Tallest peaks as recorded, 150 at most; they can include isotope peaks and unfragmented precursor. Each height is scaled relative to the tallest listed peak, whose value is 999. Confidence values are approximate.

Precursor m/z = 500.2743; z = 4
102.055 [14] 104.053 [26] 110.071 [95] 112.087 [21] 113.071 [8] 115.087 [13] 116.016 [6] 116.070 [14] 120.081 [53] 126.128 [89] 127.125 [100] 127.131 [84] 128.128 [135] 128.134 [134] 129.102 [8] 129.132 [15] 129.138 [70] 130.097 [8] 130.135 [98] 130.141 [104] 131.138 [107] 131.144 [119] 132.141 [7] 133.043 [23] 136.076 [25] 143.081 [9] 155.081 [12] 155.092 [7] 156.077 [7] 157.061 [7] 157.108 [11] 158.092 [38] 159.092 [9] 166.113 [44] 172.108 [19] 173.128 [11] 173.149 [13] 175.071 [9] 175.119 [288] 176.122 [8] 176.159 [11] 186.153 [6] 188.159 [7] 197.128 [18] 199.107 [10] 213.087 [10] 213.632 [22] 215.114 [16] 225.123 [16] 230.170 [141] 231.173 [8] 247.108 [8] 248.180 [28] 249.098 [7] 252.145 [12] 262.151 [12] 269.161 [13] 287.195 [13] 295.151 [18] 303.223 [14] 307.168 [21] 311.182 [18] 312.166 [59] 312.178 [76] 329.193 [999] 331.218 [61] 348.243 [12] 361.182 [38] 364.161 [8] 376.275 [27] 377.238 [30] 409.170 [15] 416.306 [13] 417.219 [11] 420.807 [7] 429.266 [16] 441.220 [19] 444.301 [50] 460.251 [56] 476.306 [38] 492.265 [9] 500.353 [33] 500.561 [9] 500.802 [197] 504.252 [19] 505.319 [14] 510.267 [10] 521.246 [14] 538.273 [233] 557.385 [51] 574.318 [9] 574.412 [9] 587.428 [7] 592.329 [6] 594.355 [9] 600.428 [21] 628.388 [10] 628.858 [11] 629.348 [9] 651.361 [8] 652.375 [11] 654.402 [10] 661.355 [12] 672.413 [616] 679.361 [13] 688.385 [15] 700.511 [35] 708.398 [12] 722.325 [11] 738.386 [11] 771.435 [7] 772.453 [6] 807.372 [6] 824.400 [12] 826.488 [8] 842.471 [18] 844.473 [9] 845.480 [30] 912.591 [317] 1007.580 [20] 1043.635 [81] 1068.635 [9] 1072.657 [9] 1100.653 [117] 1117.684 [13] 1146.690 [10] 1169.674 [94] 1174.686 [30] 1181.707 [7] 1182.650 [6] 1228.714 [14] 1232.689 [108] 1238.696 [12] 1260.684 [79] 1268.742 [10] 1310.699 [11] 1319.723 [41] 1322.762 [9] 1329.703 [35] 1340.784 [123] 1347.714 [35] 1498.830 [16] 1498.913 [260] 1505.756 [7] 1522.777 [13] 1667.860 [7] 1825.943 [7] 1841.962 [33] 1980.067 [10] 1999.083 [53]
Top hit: (+229.16)-K(+229.16)LPDMGC(+57.02)SLPEHR, probability 99%
Mods: a TMT 6/10/11-plex tag on the N-terminus, a TMT 6/10/11-plex tag on K1 and carbamidomethylation on C7
Chemical formula: C80[13C]8H146N22[15N]2O24S2
Calculated mass: 1997.0592 Da
Cleavages seen: 11 of 12
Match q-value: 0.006
Protein match: Rho GTPase-activating protein 32 (ARHGAP32, A7KAX9)
Species: Homo sapiens
Precursor neutral mass: 1997.068 Da
Order not shown by the fragments: P3-D4
Fragment ions:
y1 175.119
y2 312.178
y3 441.220
y4 538.273
y5 651.361
y6 738.386
b1 587.428
b2 700.511
b4 912.591
b5 1043.635
b6 1100.653
b7 1260.684
b8 1347.714
y1-H2O 157.108
y1-NH3 158.092
y2-NH3 295.151
y4-NH3 521.246
y6-NH3++ 361.182
b8-H2O 1329.703
a6 1072.657
a7 1232.689
a8 1319.723
internal PEH 364.161
imm. E 102.055
imm. M 104.053
imm. H 110.071
imm. R-NH3 112.087
imm. C(cam) 133.043
cleaved tag 230.170
reporter ion 126.128
reporter ion 127.125
reporter ion 127.131
reporter ion 128.128
reporter ion 128.134
reporter ion 129.132
reporter ion 129.138
reporter ion 130.135
reporter ion 130.141
reporter ion 131.138
reporter ion 131.144
reporter ion isotope 132.141
y1 isotope 176.122
cleaved tag isotope 231.173

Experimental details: Organism of origin: Homo sapiens. Sample conditions: material: esophageal biopsy; multiplexed: Barrett's esophagus, paired adjacent normal and non-Barrett's control biopsies. Protein digestion was performed with trypsin. The mass spectrometer used for acquisition was Q Exactive HF-X. Where isotope peaks gave a fragment's charge, it was converted to its singly charged m/z.